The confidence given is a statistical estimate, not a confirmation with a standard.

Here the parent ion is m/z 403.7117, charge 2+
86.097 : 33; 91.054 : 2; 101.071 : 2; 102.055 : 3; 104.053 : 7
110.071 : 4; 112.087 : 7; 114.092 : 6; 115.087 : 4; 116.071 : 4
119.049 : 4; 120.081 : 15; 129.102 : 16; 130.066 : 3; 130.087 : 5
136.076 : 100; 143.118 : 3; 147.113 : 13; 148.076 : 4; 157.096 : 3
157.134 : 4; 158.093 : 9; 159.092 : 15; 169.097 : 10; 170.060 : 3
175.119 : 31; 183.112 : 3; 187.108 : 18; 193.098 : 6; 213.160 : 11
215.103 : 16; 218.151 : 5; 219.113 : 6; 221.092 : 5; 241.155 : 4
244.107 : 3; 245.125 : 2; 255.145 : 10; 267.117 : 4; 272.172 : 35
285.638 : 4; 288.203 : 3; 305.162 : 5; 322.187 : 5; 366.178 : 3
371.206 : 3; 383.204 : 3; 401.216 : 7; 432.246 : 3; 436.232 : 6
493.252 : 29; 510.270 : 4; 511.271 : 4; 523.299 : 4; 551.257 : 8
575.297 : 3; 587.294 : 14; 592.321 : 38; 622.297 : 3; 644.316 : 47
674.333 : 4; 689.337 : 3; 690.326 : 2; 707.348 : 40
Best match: VDVGNFR
Chance of being right: 0.99
Modifications: none; Chemical formula: C35H55N11O11; Theoretical neutral mass: 805.4083 Da; Precursor mass error: +0.7 ppm; Bond coverage: 6 of 6; Residues the ladder does not order: none
Explained peaks: 112.087 [R-NH3 immonium], 120.081 [F immonium], 158.093 [y1-NH3], 175.119 [y1], 187.108 [a2], 215.103 [b2], 305.162 [y2-NH3], 322.187 [y2], 436.232 [y3], 493.252 [y4], 575.297 [y5-NH3], 592.321 [y5], 689.337 [y6-H2O], 690.326 [y6-NH3], 707.348 [y6]

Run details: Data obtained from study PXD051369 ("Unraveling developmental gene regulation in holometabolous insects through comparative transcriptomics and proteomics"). The sample was obtained from Bombyx mori. Digestion enzyme: trypsin. Instrument used: Orbitrap Exploris 480. Fragmentation used: HCD.